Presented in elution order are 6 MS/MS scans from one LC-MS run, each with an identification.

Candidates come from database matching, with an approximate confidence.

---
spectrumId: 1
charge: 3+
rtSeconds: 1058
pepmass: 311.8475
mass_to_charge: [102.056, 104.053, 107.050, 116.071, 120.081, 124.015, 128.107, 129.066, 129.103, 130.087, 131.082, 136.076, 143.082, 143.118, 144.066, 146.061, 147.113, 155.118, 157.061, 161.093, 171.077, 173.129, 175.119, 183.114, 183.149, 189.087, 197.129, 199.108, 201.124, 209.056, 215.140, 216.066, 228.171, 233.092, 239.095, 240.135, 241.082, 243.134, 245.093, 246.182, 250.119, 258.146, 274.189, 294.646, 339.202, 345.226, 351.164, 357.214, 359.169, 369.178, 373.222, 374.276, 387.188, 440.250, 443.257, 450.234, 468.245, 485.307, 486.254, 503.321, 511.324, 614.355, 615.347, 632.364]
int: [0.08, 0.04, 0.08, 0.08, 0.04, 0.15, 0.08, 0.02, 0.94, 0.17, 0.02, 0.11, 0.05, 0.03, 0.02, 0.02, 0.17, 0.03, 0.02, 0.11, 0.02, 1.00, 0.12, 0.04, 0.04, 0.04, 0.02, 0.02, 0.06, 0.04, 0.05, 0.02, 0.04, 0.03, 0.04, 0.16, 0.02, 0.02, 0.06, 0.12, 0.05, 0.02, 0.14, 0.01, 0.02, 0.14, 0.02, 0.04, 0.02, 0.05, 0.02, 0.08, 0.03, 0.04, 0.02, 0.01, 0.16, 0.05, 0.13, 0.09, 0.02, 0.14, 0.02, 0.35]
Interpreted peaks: 102.056 (immonium E), 129.103 (y1-H2O), 130.087 (y1-NH3), 147.113 (y1), 161.093 (a2), 171.077 (b2-H2O), 189.087 (b2), 228.171 (y2-H2O), 246.182 (y2), 339.202 (int. EKV-H2O), 357.214 (int. EKV), 369.178 (int. EEK-H2O), 373.222 (y6^2), 374.276 (y3), 387.188 (int. EEK), 485.307 (y4-H2O), 486.254 (int. EEKV), 503.321 (y4), 614.355 (y5-H2O), 632.364 (y5)
Best match: TSIEEKVK
Assignment confidence: 0.99
Monoisotopic mass: 932.5179 Da
Mass error: +3.0 ppm
Matched intensity: 46%
Precursor neutral mass: 932.521 Da

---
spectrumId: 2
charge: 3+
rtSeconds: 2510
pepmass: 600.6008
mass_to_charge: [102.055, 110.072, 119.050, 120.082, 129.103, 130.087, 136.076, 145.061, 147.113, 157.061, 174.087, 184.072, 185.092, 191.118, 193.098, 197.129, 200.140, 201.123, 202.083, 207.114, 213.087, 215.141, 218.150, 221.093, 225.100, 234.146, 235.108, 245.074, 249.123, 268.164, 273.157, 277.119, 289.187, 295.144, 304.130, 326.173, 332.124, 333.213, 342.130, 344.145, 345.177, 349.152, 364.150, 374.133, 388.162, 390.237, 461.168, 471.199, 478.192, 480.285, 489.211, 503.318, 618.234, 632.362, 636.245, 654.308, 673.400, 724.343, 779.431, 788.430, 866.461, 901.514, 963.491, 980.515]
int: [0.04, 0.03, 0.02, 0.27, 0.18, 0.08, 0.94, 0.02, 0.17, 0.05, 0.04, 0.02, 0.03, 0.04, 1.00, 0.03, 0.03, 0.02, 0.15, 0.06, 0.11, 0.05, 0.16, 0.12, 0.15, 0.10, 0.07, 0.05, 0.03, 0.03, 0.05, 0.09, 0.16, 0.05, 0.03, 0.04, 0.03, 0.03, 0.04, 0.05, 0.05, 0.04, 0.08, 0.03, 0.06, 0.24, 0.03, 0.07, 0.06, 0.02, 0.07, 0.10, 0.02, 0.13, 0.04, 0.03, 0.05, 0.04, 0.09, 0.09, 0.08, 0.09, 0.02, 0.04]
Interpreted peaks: 102.055 (immonium E), 110.072 (immonium H), 120.082 (immonium F), 129.103 (y1-H2O), 130.087 (y1-NH3), 136.076 (immonium Y), 147.113 (y1), 225.100 (b2), 234.146 (y2), 333.213 (y3), 342.130 (int. PDE), 344.145 (int. DEV), 388.162 (b3), 461.168 (int. TM(ox)PD), 471.199 (b4-H2O), 480.285 (y4), 489.211 (b4), 618.234 (b5-H2O), 636.245 (b5), 724.343 (y6)
Best match: SHYTM(ox)PDEVEDFVSK
Assignment confidence: 0.99
Monoisotopic mass: 1798.7720 Da
Mass error: +4.8 ppm
Matched intensity: 39%
Protein match: Class II fructose-1,6-bisphosphate aldolase (fba, A0A0B7GVL6)
Precursor neutral mass: 1798.781 Da
Apparently also in the isolation window: GYNSFEITAAK/2 at m/z 600.80, with 218.150 (y2), 221.093 (b2), 289.187 (y3), 390.237 (y4), 503.318 (y5), 632.362 (y6), 779.431 (y7), 866.461 (y8)

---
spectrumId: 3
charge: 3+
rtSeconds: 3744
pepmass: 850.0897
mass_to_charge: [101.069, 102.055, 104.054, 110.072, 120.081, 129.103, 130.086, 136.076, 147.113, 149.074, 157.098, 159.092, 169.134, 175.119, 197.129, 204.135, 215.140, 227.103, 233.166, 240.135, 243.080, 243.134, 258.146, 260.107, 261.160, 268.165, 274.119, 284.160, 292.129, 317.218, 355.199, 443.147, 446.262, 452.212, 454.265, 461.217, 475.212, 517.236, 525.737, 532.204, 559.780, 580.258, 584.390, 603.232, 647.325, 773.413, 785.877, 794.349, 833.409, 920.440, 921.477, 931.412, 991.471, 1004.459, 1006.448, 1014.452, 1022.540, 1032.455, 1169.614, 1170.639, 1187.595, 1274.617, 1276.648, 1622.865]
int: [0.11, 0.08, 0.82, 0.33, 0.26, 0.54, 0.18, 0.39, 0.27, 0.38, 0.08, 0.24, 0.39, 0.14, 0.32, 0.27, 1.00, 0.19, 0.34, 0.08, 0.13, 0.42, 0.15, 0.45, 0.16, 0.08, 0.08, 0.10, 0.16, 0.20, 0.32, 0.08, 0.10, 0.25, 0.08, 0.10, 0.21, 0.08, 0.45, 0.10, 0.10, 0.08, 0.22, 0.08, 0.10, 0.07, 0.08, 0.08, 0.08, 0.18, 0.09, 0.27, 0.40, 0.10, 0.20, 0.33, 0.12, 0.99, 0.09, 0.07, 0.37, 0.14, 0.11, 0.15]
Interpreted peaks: 102.055 (immonium E), 104.054 (immonium M), 120.081 (immonium F), 129.103 (y1-H2O), 130.086 (y1-NH3), 136.076 (immonium Y), 147.113 (y1), 204.135 (y2), 243.080 (b2-NH3), 260.107 (b2), 317.218 (y3), 355.199 (int. PEK), 446.262 (y4), 454.265 (int. PEKV), 1169.614 (y10), 1622.865 (y14)
Best match: MQYNM(ox)EIPEKVFTAQYLELGK
Assignment confidence: 0.90
Monoisotopic mass: 2547.2389 Da
Mass error: +3.3 ppm
Matched intensity: 30%
Precursor neutral mass: 2547.247 Da
Apparently also in the isolation window: EIMSHVDHTLLSPVASWEEIEK/3 at m/z 850.76, with 243.134 (b2), 647.325 (y5), 833.409 (y6), 920.440 (y7), 991.471 (y8), 1187.595 (y10)

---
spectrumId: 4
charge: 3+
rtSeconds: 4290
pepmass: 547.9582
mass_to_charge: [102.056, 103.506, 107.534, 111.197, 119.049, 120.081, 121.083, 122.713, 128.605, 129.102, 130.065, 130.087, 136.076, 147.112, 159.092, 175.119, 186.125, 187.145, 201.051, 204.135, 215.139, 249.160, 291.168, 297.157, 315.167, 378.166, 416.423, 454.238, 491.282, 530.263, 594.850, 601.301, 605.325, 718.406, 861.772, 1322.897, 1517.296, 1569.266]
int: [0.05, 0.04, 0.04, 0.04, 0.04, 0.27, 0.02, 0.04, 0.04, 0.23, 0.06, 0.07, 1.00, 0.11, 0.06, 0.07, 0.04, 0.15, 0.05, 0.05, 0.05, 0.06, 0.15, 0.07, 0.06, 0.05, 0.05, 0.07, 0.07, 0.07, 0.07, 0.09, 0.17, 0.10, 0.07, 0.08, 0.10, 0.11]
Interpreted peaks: 129.102 (y1-H2O), 130.087 (y1-NH3), 136.076 (immonium Y), 147.112 (y1), 186.125 (y2-H2O), 187.145 (a2), 204.135 (y2), 215.139 (b2), 291.168 (y3), 297.157 (int. LNS-H2O), 315.167 (int. LNS), 491.282 (y5), 530.263 (b5-H2O), 601.301 (b6-H2O), 605.325 (y6), 718.406 (y7)
Best match: TLM(ox)SVAAAYLNSLSGK
Assignment confidence: 0.90
Monoisotopic mass: 1640.8444 Da
Mass error: +5.1 ppm
Matched intensity: 63%
Precursor neutral mass: 1640.853 Da

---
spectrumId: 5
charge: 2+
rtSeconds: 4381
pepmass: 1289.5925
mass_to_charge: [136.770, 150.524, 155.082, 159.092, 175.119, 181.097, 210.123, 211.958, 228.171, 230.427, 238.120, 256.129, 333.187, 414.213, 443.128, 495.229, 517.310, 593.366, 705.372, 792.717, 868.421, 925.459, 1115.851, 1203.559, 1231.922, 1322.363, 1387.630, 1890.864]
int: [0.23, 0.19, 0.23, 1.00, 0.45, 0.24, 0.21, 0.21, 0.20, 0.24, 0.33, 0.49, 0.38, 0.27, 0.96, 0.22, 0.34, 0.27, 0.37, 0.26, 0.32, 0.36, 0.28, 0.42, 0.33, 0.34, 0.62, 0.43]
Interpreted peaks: 155.082 (b2), 159.092 (immonium W), 175.119 (y1), 238.120 (b3-H2O), 256.129 (b3), 333.187 (y3), 517.310 (y5), 705.372 (y7), 925.459 (y9)
Best match: GPTWASSLFEDNANYGYGMALGTR
Assignment confidence: 0.90
Monoisotopic mass: 2577.1594 Da
Mass error: +4.3 ppm
Matched intensity: 39%
Protein match: Pyruvate:ferredoxin (Flavodoxin) oxidoreductase (nifJ, A0AAE6IUL6)
Precursor neutral mass: 2577.170 Da

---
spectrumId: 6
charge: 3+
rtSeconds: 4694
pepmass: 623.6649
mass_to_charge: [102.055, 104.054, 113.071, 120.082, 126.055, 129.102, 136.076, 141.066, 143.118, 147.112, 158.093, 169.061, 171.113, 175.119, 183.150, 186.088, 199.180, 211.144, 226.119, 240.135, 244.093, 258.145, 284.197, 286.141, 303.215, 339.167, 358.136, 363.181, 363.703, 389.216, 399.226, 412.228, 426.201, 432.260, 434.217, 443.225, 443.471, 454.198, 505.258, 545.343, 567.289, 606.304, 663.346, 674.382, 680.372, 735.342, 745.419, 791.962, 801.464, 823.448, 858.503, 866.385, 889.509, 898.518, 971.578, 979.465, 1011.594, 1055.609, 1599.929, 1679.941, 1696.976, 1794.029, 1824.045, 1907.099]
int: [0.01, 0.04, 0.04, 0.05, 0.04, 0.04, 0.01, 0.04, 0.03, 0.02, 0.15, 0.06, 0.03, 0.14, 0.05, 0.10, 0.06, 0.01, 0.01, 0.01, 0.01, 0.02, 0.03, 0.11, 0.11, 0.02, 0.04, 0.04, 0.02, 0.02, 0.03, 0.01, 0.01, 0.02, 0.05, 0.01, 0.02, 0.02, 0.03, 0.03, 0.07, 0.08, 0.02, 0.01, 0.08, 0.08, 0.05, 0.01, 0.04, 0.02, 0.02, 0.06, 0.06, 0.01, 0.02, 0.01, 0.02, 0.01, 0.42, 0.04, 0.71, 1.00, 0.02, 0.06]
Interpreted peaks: 102.055 (immonium E), 104.054 (immonium M), 158.093 (y1-NH3), 175.119 (y1), 363.181 (y3), 434.217 (y4), 454.198 (b4), 505.258 (y5), 567.289 (b5), 606.304 (y6), 663.346 (b6-NH3), 680.372 (b6), 735.342 (y7), 866.385 (y8), 979.465 (y9)
Best match: NPQNLLPIIMETAAGMR
Assignment confidence: 0.99
Monoisotopic mass: 1867.9648 Da
Mass error: +4.3 ppm
Matched intensity: 19%
Protein match: UDP-glucose 4-epimerase (galE, A0AAE6IVK3)
Precursor neutral mass: 1867.973 Da
Apparently also in the isolation window: NADGILIPPPLRFDILAEIEKR/4 at m/z 623.36, with 186.088 (b2), 303.215 (y2), 358.136 (b4), 432.260 (y3), 545.343 (y4), 674.382 (y5), 745.419 (y6), 858.503 (y7), 1599.929 (y13), 1696.976 (y14), 1794.029 (y15), 1907.099 (y16)

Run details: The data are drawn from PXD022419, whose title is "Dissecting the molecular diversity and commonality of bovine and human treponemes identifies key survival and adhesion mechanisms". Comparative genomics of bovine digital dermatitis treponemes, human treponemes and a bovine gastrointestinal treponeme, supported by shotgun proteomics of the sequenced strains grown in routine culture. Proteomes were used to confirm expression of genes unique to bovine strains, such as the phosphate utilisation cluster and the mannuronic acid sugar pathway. Conditions of this sample: material: cell pellet. The sample was digested using trypsin. The spectra were recorded on Q Exactive.